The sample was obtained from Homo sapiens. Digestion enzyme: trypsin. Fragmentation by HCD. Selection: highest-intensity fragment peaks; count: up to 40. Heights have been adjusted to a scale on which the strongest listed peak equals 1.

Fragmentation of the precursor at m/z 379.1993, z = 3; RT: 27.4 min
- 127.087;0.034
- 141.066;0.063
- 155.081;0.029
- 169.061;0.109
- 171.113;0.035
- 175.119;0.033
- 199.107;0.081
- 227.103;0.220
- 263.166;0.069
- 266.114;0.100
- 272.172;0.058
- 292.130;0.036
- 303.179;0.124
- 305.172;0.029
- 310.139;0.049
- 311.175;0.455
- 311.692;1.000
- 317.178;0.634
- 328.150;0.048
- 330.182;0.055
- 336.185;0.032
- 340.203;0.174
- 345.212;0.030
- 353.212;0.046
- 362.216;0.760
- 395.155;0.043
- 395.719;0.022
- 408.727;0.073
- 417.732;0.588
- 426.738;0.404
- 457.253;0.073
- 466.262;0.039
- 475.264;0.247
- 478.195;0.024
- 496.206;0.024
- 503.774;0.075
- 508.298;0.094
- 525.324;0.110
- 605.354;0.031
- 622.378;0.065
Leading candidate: EGPETPPRPR
Confidence: very strong
Modified residues: none
Molecular formula: C48H78N16O16
Mass error: -1.8 ppm
Intensity explained: 83%
Measured neutral mass: 1134.576 Da
Order taken from the database: P7-R8
Annotation:
- 127.087;0.034 = int(GP-CO)
- 141.066;0.063 = ?
- 155.081;0.029 = int(GP)
- 169.061;0.109 = b2-H2O
- 171.113;0.035 = int(TP-CO)
- 175.119;0.033 = y1
- 199.107;0.081 = int(TP)
- 227.103;0.220 = int(PE)
- 263.166;0.069 = y4++
- 266.114;0.100 = b3-H2O
- 272.172;0.058 = y2
- 292.130;0.036 = ?
- 303.179;0.124 = y5-NH3++
- 305.172;0.029 = ?
- 310.139;0.049 = int(PET-H2O)
- 311.175;0.455 = ?
- 311.692;1.000 = y5++
- 317.178;0.634 = y8+++
- 328.150;0.048 = int(PET)
- 330.182;0.055 = ?
- 336.185;0.032 = y9+++
- 340.203;0.174 = ?
- 345.212;0.030 = ?
- 353.212;0.046 = y6-H2O++
- 362.216;0.760 = y6++
- 395.155;0.043 = b4-H2O
- 395.719;0.022 = ?
- 408.727;0.073 = ?
- 417.732;0.588 = y7-H2O++
- 426.738;0.404 = y7++
- 457.253;0.073 = ?
- 466.262;0.039 = y8-H2O++
- 475.264;0.247 = y8++
- 478.195;0.024 = ?
- 496.206;0.024 = b5-H2O
- 503.774;0.075 = y9++
- 508.298;0.094 = y4-NH3
- 525.324;0.110 = y4
- 605.354;0.031 = y5-NH3
- 622.378;0.065 = y5